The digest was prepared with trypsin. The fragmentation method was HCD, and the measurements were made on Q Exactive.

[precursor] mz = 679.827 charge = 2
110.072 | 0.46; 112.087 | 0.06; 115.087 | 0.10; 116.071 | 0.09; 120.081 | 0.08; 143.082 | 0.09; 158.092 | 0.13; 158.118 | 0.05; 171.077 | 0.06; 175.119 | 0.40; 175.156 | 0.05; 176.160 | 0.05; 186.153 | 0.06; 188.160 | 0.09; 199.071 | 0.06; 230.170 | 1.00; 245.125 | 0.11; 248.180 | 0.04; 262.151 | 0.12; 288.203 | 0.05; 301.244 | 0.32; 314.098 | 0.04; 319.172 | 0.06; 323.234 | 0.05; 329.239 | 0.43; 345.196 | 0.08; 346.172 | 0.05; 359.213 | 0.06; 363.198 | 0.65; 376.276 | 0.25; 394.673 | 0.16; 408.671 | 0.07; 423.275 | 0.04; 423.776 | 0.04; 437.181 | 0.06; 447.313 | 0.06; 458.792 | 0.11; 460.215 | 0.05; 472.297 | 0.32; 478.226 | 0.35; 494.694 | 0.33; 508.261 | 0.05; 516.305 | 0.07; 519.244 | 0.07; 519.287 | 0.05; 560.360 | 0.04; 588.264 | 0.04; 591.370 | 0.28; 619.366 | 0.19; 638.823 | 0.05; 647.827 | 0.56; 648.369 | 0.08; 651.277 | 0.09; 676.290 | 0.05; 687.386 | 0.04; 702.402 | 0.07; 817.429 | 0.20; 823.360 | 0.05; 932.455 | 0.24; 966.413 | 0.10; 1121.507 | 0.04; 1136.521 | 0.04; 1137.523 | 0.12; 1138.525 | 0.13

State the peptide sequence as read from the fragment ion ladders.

The precursor at m/z 679.827 with charge 2+ has a neutral mass of 1357.639 Da.

y ions: C-terminus first, starting mass water plus a proton (19.018):
y1 175.119: +156.101 = R
y2 262.151: +87.032 = S
y3 363.198: +101.047 = T
y4 478.226: +115.028 = D
Step from the last y ion to MH+: 880.42 = a gap, not read here

The b-ion series, read from the N-terminus, with a start of 1.007 (one proton):
b1 329.239: +328.232 = V with the terminal +229.16
b2 472.297: +143.058 = E(+14.02)
b3 619.366: +147.069 = F

Given the precursor mass, the b ion at 619.366 and the y ion at 478.226 break bonds that are 262.06 apart: a mass that would fit D + M(+15.99), or M + M

So far the sequence reads (tmt)-VE(me)F<262.06>DTSR, with masses in place of the unread parts.

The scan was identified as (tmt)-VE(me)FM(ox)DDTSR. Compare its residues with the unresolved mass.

262.06: M(ox)D, 262.062 by calculation
Calculated mass 1357.639 Da; observed 1357.639 Da.

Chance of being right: 0.90
Peaks accounted for: 175.12 = y1 | 262.15 = y2 | 363.20 = y3 | 478.23 = y4 | 329.24 = b1 | 472.30 = b2 | 619.37 = b3 | 158.09 = y1-NH3 | 245.13 = y2-NH3 | 346.17 = y3-NH3 | 460.22 = y4-H2O | 676.29 = y6-CH4SO | 823.36 = y7-CH4SO | 966.41 = y8-CH4SO | 702.40 = b4-CH4SO | 817.43 = b5-CH4SO | 932.46 = b6-CH4SO | 301.24 = a1 | 591.37 = a3 | 647.83 = parent-CH4SO^2 | 112.09 = immonium R-NH3 | 120.08 = immonium F | 230.17 = whole tag